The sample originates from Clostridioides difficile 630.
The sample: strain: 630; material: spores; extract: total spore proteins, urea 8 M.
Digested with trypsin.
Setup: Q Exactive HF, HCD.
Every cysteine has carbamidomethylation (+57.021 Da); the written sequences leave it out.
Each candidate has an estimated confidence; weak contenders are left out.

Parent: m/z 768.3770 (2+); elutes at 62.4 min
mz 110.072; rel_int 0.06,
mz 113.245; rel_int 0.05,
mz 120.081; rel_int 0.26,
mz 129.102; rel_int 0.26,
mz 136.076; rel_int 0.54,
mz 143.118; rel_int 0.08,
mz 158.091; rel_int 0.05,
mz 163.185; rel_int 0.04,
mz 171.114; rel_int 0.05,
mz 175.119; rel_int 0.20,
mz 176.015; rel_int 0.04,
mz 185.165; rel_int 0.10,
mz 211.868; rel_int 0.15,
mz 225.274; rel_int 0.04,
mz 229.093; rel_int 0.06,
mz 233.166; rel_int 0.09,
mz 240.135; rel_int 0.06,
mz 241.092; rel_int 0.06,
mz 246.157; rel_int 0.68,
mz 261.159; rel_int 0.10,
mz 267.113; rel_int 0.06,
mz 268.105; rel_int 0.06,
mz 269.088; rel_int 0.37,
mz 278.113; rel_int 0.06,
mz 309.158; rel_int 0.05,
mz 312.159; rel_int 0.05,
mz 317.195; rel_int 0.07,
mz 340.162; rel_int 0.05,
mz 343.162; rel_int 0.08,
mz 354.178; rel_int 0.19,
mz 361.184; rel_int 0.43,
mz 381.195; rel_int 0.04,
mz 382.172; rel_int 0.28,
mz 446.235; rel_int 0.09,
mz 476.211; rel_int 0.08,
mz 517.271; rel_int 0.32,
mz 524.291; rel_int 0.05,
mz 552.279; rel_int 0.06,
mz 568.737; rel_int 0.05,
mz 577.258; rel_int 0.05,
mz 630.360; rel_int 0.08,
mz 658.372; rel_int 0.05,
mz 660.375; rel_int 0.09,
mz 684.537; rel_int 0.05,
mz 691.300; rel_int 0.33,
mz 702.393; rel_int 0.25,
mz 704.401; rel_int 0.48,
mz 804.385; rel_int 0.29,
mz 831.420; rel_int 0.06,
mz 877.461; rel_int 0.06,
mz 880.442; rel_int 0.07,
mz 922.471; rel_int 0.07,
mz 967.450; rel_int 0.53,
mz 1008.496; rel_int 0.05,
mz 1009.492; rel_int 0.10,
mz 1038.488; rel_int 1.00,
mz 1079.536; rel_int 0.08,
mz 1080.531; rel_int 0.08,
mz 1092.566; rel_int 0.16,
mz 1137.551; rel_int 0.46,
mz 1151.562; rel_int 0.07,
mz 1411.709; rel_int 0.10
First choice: GNGGLVAYLNTN(deam)DAR
Assignment confidence: very strong, 98%
PTMs: deamidation on N12
Precursor error: +1.2 ppm
Backbone bonds with an ion: 11 of 14
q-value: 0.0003
Protein match: Probable butyrate kinase (buk, Q18CK3)
Position in protein: 246-260
Order not shown by the fragments: G1-G3, G4-L5
Peaks accounted for: y_1 = 175.119, y_2 = 246.157, y_3 = 361.184, y_4 = 476.211, y_5 = 577.258, y_6 = 691.300, y_7 = 804.385, y_8 = 967.450, y_9 = 1038.488, y_10 = 1137.551, b_3 = 229.093, y_1-NH3 = 158.091, b_4-H2O = 268.105, b_4-NH3 = 269.088, b_5-NH3 = 382.172, b_7-NH3 = 552.279, int(GL-CO) = 143.118, int(GL) = 171.114, immonium Y = 136.076